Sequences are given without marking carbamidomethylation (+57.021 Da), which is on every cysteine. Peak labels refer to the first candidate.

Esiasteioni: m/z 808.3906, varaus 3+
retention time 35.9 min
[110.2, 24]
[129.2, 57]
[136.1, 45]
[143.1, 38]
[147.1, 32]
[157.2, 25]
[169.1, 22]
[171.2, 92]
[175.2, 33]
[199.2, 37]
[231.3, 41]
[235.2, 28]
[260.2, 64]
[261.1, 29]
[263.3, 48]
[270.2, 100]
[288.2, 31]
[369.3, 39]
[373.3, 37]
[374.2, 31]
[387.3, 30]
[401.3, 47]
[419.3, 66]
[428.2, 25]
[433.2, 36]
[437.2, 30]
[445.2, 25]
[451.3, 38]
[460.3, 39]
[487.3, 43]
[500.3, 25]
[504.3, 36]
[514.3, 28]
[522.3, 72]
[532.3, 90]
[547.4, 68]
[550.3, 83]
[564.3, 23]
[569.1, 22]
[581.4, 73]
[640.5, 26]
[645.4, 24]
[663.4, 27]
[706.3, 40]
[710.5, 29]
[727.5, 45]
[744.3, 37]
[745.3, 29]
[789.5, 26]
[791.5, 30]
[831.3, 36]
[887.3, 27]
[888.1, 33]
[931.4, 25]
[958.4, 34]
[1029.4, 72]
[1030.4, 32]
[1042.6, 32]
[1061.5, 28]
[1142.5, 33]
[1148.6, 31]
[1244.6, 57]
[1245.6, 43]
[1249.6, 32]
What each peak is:
- 1029.4: y9
- 129.2: a2
- 727.5: y19+++
- 706.3: y6
- 451.3: y12+++
- 958.4: y8
- 175.2: y1
- 1142.5: y10
- 1030.4: y9 isotope
- 640.5: y11++
- 789.5: y14++
- 157.2: b2
- 445.2: y4
- 428.2: y4-NH3
- 110.2: imm(H)
- 569.1: b6-NH3
Candidate: VGSDNLLM[+15.9949]INAHIAHDCTVGNR (confidence 90%)
Calculated monoisotopic mass: 2422.1482 Da; Explained intensity: 22%; Bonds covered: 11 of 21; Precursor neutral mass: 2422.150 Da

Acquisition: This one is from Escherichia coli. Overnight Mueller-Hinton II broth cultures pelleted; lysis in deoxycholate buffer with heat and sonication, reduction, alkylation, acetone precipitation, trypsin digestion; nano-LC C18 90-min gradient, Orbitrap Fusion Lumos DDA, HCD with ion trap MS/MS. Recorded for this sample: material: cell pellet; medium: Mueller-Hinton II broth; time: overnight culture. Digestion was done with trypsin. Fragment spectra were generated by HCD and measured on Orbitrap Fusion Lumos. Expect fragment mass errors of up to 0.5 m/z.